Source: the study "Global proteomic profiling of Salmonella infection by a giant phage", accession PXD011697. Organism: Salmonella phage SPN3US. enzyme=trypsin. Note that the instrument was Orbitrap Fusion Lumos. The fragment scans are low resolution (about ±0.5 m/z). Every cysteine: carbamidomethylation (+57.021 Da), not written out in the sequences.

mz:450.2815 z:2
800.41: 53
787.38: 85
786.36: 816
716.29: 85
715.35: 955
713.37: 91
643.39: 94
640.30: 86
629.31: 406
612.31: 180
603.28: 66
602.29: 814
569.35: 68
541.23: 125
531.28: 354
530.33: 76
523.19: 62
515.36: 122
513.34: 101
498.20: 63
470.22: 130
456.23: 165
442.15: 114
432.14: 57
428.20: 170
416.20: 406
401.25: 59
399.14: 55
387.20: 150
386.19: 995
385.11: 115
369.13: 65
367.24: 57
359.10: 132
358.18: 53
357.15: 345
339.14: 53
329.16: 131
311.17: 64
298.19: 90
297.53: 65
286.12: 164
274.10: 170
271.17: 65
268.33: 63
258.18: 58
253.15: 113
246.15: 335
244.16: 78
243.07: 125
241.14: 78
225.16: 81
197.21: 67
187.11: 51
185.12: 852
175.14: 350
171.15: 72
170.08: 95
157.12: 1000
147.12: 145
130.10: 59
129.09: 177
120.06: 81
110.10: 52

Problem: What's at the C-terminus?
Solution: That is lysine (K).

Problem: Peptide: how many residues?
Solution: It has 9 residues.

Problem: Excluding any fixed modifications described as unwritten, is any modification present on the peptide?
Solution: Negative.

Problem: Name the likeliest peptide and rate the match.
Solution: IAIADGLVK (very strong, 99%)

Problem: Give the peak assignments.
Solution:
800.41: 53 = ?
787.38: 85 = y8 iso1
786.36: 816 = y8
716.29: 85 = y7 iso1
715.35: 955 = y7
713.37: 91 = ?
643.39: 94 = ?
640.30: 86 = ?
629.31: 406 = ?
612.31: 180 = ?
603.28: 66 = y6 iso1
602.29: 814 = y6
569.35: 68 = ?
541.23: 125 = b6
531.28: 354 = y5
530.33: 76 = ?
523.19: 62 = b6-H2O
515.36: 122 = ?
513.34: 101 = ?
498.20: 63 = ?
470.22: 130 = ?
456.23: 165 = a5
442.15: 114 = ?
432.14: 57 = ?
428.20: 170 = ?
416.20: 406 = y4
401.25: 59 = ?
399.14: 55 = y4-NH3
387.20: 150 = ?
386.19: 995 = ?
385.11: 115 = ?
369.13: 65 = b4
367.24: 57 = ?
359.10: 132 = y3
358.18: 53 = ?
357.15: 345 = ?
339.14: 53 = ?
329.16: 131 = ?
311.17: 64 = ?
298.19: 90 = b3
297.53: 65 = ?
286.12: 164 = ?
274.10: 170 = ?
271.17: 65 = ?
268.33: 63 = ?
258.18: 58 = ?
253.15: 113 = ?
246.15: 335 = y2
244.16: 78 = ?
243.07: 125 = ?
241.14: 78 = ?
225.16: 81 = ?
197.21: 67 = ?
187.11: 51 = ?
185.12: 852 = b2
175.14: 350 = ?
171.15: 72 = ?
170.08: 95 = ?
157.12: 1000 = a2
147.12: 145 = y1
130.10: 59 = ?
129.09: 177 = y1-H2O
120.06: 81 = ?
110.10: 52 = ?

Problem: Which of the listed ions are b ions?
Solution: b2, b3, b4 and b6.